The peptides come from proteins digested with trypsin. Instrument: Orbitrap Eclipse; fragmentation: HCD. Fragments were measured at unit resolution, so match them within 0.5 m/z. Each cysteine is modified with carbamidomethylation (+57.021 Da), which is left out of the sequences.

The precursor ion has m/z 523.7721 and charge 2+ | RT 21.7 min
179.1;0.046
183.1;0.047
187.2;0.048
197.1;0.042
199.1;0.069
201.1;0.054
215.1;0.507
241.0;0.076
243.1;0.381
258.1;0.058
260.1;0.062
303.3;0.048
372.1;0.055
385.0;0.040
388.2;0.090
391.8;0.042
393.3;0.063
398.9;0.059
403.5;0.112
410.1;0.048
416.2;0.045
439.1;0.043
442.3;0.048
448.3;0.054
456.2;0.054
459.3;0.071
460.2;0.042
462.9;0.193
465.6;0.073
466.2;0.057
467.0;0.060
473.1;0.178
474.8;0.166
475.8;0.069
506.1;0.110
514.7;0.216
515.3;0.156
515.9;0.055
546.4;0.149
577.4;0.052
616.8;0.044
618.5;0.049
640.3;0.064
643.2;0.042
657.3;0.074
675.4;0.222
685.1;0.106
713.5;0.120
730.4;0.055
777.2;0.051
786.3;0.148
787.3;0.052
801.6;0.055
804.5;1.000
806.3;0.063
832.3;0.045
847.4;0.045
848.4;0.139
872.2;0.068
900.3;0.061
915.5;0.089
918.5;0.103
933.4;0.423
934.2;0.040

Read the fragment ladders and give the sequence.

For precursor m/z 523.7721 and charge 2+: neutral mass 1045.530 Da.

y ladder, read from the C-terminal end, beginning with water plus a proton (19.018):
y2 260.1: +241.1 = a gap consistent with K/Q + L/I
y3 388.2: +128.1 = K/Q
y4 459.3: +71.1 = A
y5 546.4: +87.1 = S
y6 675.4: +129.0 = E
y7 804.5: +129.1 = E
y8 933.4: +128.9 = E
Step from the final y ion to the whole peptide (MH+): 113.1 = L/I

Combined: LEEESA(K/Q)[gap 241.1]. These steps give only the mass of each gap. L stands for leucine or isoleucine, which have the same mass.

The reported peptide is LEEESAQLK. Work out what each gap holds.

241.1: LK, 241.179 by calculation
Its calculated mass is 1045.529 Da, and the precursor gives 1045.530.

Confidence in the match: 0.99
Matched peaks: 260.1 y2+ | 388.2 y3+ | 459.3 y4+ | 546.4 y5+ | 675.4 y6+ | 804.5 y7+ | 933.4 y8+ | 243.1 b2+ | 442.3 y4-NH3+ | 657.3 y6-H2O+ | 786.3 y7-H2O+ | 915.5 y8-H2O+ | 215.1 a2+ | 514.7 parent-H2O++